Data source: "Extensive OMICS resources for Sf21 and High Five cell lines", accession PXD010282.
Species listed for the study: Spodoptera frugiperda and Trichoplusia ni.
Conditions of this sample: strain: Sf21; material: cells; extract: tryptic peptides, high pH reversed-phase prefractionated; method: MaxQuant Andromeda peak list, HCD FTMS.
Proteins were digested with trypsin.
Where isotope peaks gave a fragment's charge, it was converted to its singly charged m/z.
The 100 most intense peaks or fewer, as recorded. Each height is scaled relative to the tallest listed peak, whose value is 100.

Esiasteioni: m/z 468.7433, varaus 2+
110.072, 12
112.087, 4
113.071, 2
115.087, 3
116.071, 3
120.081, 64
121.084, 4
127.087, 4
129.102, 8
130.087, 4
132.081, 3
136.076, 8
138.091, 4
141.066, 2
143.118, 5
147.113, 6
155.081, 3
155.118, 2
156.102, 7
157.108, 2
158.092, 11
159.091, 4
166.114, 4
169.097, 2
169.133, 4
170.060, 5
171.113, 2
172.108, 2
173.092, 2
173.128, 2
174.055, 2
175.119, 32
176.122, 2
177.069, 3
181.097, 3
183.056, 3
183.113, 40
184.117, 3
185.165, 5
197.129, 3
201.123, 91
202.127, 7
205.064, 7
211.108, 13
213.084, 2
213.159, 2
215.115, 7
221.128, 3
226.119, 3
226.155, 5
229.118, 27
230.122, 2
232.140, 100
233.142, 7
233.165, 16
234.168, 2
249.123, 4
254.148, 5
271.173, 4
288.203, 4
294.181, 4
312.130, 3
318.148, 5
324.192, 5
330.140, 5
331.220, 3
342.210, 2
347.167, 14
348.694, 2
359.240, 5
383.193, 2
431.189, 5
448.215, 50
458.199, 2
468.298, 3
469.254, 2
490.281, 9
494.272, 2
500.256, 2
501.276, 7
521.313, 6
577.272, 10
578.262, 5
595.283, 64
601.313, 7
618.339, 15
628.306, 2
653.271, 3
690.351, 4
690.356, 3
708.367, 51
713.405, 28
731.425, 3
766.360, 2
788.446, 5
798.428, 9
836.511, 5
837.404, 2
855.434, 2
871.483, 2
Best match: EVLFTDGR, confident
Modified residues: none
Formula: C41H65N11O14
Monoisotopic mass: 935.4712 Da
Explained intensity: 63%
Cleavages seen: 6 of 7
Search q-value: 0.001
Measured neutral mass: 935.472 Da
Order not fixed by the main ion series: E1-V2
Marked peaks: 232.140: y2; 201.123: a2; 120.081: imm F; 595.283: y5; 708.367: y6; 448.215: y4; 175.119: y1; 229.118: b2; 347.167: y3; 211.108: b2-H2O; 158.092: y1-NH3; 577.272: y5-H2O; 202.127: a2 iso1; 233.142: y2 iso1; 215.115: y2-NH3; 185.165: internal-VL-CO; 324.192: b3-H2O; 330.140: y3-NH3; 431.189: y4-NH3; 578.262: y5-NH3; 112.087: imm R-NH3; 121.084: imm F iso1; 249.123: internal-FT; 221.128: internal-FT-CO; 690.356: y6-H2O; 230.122: b2 iso1; 157.108: y1-H2O; 213.159: internal-VL; 176.122: y1 iso1